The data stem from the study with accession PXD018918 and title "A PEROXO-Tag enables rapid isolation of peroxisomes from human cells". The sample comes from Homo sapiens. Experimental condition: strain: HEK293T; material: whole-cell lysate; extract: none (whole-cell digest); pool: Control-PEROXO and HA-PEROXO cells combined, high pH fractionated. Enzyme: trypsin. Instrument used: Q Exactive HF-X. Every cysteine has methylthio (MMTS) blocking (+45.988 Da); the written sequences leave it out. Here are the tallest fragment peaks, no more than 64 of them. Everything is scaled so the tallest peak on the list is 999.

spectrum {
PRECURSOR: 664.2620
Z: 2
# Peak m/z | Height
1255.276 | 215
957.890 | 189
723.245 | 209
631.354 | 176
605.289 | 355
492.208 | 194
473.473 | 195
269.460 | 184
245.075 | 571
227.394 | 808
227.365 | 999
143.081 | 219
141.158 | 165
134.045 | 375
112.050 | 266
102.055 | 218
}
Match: AAAYDISEDEED
Conf.: 0.90
Mods: none | Calculated monoisotopic mass: 1326.5099 Da | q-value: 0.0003 | Measured neutral mass: 1326.509 Da
Identified fragments: 134.045 = y1, 723.245 = y6, 143.081 = b2, 492.208 = b5, 605.289 = b6, 245.075 = y2-H2O, 102.055 = E immonium